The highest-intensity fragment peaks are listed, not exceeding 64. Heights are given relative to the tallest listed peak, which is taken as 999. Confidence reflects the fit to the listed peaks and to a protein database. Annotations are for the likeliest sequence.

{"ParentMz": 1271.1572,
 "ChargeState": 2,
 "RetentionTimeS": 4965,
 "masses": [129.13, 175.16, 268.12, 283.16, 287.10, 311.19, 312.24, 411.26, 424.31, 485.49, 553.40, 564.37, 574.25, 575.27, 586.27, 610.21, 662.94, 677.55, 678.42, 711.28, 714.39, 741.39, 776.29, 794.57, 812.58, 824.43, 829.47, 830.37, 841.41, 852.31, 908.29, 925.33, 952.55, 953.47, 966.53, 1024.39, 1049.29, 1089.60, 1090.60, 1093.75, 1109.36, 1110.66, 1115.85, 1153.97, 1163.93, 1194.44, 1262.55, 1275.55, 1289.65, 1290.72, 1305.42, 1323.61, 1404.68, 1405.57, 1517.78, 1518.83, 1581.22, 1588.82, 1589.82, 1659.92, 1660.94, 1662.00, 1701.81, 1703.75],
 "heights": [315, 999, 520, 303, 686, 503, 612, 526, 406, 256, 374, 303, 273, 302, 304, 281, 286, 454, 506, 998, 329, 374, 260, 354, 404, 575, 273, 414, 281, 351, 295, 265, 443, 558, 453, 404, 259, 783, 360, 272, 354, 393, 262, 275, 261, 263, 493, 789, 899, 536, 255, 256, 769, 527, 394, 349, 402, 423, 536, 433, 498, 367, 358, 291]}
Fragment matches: [(175.16, "y1+ +R"), (312.24, "y2+ +H"), (411.26, "y3+ +V"), (574.25, "y4+ +Y"), (711.28, "y5+ +H"), (824.43, "y6+ +L"), (952.55, "y7+ +Q"), (1089.60, "y8+ +H"), (1289.65, "y10+ +SI"), (1404.68, "y11+ +D"), (1517.78, "y12+ +I"), (1588.82, "y13+ +A"), (1701.81, "y14+ +L"), (966.53, "y16++ +MV"), (311.19, "b2+ +FY"), (424.31, "b3+ +I"), (610.21, "b5+ +GE"), (741.39, "b6+ +M"), (953.47, "b8+ +VL"), (1024.39, "b9+ +A"), (1589.82, "b14+"), (283.16, "a2+"), (1115.85, "b19++ or y19++"), (1262.55, "parent-H2O++"), (1090.60, "y8+ isotope"), (1290.72, "y10+ isotope"), (1405.57, "y11+ isotope"), (1518.83, "y12+ isotope")]
Peptide call: FYIGEMVLAIDSIHQLHYVHR, probability 0.99
Modified residues: none
Calculated monoisotopic mass: 2540.2998 Da
Error: +0.0 ppm
Share of listed intensity explained: 53%
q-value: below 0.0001
Protein: Serine/threonine-protein kinase MRCK beta (CDC42BPB, Q9Y5S2)
Residues: 179-199
Organism: Homo sapiens
Measured neutral mass: 2540.300 Da

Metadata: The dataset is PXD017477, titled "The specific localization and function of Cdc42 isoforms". The sample was obtained from Homo sapiens. Experimental condition: strain: HEK; material: cell lysate; extract: GFP-Trap immunoprecipitation, on-bead trypsin/LysC digest; time: 2 days after transfection. Digested with trypsin. MS/MS on Orbitrap Fusion, fragmentation by HCD. Fragments were measured at unit resolution, so match them within 0.5 m/z.